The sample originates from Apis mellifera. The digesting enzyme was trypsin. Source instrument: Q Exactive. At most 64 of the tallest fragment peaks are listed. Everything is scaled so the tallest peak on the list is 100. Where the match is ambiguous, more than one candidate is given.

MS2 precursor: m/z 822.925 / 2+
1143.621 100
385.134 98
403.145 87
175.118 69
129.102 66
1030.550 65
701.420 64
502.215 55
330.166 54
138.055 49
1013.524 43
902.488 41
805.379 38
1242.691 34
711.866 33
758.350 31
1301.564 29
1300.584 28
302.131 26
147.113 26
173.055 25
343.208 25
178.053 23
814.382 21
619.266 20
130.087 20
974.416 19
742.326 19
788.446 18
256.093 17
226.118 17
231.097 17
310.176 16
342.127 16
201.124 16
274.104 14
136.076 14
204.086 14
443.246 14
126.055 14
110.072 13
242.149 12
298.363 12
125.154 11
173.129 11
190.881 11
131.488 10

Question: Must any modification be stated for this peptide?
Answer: Affirmative: carbamylation on the N-terminus.

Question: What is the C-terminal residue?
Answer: Lysine, i.e. K.

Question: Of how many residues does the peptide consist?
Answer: A total of 14 residues.

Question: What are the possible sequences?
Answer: (carb)-ETEVIQNSPETVKK (0.90)

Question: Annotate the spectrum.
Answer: 129.102 -> y1-H2O, 130.087 -> y1-NH3, 147.113 -> y1, 173.055 -> b1, 173.129 -> int(TV-CO), 201.124 -> int(TV), 231.097 -> int(TE), 242.149 -> int(IQ), 256.093 -> b2-H2O, 274.104 -> b2, 330.166 -> int(TEV), 385.134 -> b3-H2O, 403.145 -> b3, 443.246 -> y8-NH3++, 502.215 -> b4, 701.420 -> y6, 788.446 -> y7, 902.488 -> y8, 1013.524 -> y9-NH3, 1030.550 -> y9, 1143.621 -> y10, 1242.691 -> y11

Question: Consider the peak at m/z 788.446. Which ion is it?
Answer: m/z 788.446 represents y7, namely the last 7 residues (SPETVKK), charge 1+.

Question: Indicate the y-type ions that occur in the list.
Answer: y1, y6, y7, y8, y9, y10 and y11.

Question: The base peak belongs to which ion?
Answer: For m/z 1143.621, the assignment is y10: the last 10 residues (IQNSPETVKK), charge 1+.